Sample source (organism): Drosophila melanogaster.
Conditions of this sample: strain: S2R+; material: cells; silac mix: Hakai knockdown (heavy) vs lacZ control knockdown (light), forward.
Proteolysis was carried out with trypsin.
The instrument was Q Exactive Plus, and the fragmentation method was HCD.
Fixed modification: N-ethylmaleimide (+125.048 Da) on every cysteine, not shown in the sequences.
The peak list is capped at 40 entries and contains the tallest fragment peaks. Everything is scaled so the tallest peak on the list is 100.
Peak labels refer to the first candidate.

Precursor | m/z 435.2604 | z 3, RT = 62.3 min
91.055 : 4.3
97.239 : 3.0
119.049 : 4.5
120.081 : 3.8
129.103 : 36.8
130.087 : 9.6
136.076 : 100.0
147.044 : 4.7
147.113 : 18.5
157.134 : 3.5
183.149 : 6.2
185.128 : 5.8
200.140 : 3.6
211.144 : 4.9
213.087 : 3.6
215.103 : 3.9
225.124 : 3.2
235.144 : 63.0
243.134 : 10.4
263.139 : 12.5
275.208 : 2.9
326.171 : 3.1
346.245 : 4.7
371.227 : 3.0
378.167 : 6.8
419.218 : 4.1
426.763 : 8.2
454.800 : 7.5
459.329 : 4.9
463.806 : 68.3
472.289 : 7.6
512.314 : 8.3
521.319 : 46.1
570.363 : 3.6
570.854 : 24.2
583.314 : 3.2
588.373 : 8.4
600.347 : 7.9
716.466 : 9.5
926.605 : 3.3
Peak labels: 147.11 = y1; 275.21 = y2; 346.25 = y3; 459.33 = y4; 588.37 = y5; 716.47 = y6; 926.61 = y8; 463.81 = y8^2; 521.32 = y9^2; 570.85 = y10^2; 263.14 = b2; 378.17 = b3; 129.10 = y1-H2O; 130.09 = y1-NH3; 570.36 = y5-H2O; 454.80 = y8-H2O^2; 512.31 = y9-H2O^2; 235.14 = a2; 157.13 = int IA-CO; 183.15 = int PL-CO; 185.13 = int IA; 200.14 = int AK; 211.14 = int PL; 213.09 = int DP; 215.10 = int VD; 225.12 = int EI-H2O; 243.13 = int EI; 326.17 = int DPL; 371.23 = int LKE; 136.08 = imm(Y)
Call: YVDPLKEIAKK (confidence 99%)
Mods: none | Calculated monoisotopic mass: 1302.7547 Da | Error: +3.5 ppm | Explained intensity: 91% | Bond coverage: 9 of 10 | Source protein: Protein disulfide-isomerase (Pdi, P54399) | Observed mass: 1302.759 Da